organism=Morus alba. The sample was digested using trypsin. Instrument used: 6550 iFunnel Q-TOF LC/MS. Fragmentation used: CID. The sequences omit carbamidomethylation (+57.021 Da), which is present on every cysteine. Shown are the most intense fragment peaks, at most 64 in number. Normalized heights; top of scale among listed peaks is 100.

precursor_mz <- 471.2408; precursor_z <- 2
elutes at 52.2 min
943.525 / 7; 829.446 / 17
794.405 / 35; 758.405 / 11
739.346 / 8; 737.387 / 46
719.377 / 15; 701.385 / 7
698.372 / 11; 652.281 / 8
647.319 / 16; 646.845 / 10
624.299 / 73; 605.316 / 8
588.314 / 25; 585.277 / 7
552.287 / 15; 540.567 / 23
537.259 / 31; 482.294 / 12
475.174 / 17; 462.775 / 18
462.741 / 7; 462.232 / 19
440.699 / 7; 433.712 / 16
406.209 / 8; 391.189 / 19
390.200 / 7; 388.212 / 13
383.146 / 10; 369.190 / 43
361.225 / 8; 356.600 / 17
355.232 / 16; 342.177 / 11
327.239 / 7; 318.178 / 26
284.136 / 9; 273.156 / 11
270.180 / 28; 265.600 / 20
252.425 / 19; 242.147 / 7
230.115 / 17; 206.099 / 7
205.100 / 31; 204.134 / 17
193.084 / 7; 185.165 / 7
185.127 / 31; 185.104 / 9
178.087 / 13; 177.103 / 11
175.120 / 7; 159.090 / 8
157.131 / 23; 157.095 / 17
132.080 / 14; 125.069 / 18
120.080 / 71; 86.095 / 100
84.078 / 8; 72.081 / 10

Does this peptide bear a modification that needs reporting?
Modifications to report: none.

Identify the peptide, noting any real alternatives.
FGISFADGK - 99%

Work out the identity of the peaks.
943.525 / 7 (unknown); 829.446 / 17 (unknown)
794.405 / 35 (y(8)); 758.405 / 11 (unknown)
739.346 / 8 (unknown); 737.387 / 46 (y(7))
719.377 / 15 (y(7)-18); 701.385 / 7 (unknown)
698.372 / 11 (unknown); 652.281 / 8 (unknown)
647.319 / 16 (unknown); 646.845 / 10 (unknown)
624.299 / 73 (y(6)); 605.316 / 8 (b(6)-18)
588.314 / 25 (unknown); 585.277 / 7 (unknown)
552.287 / 15 (b(5)); 540.567 / 23 (unknown)
537.259 / 31 (y(5)); 482.294 / 12 (unknown)
475.174 / 17 (unknown); 462.775 / 18 (unknown)
462.741 / 7 (unknown); 462.232 / 19 (precursor-18(2+))
440.699 / 7 (unknown); 433.712 / 16 (unknown)
406.209 / 8 (unknown); 391.189 / 19 (unknown)
390.200 / 7 (y(4)); 388.212 / 13 (unknown)
383.146 / 10 (unknown); 369.190 / 43 (y(7)(2+))
361.225 / 8 (unknown); 356.600 / 17 (unknown)
355.232 / 16 (unknown); 342.177 / 11 (unknown)
327.239 / 7 (unknown); 318.178 / 26 (b(3))
284.136 / 9 (unknown); 273.156 / 11 (unknown)
270.180 / 28 (unknown); 265.600 / 20 (unknown)
252.425 / 19 (unknown); 242.147 / 7 (unknown)
230.115 / 17 (unknown); 206.099 / 7 (unknown)
205.100 / 31 (b(2)); 204.134 / 17 (y(2))
193.084 / 7 (unknown); 185.165 / 7 (unknown)
185.127 / 31 (unknown); 185.104 / 9 (unknown)
178.087 / 13 (unknown); 177.103 / 11 (a(2))
175.120 / 7 (unknown); 159.090 / 8 (unknown)
157.131 / 23 (unknown); 157.095 / 17 (unknown)
132.080 / 14 (unknown); 125.069 / 18 (unknown)
120.080 / 71 (Imm-F); 86.095 / 100 (Imm-L/I)
84.078 / 8 (unknown); 72.081 / 10 (unknown)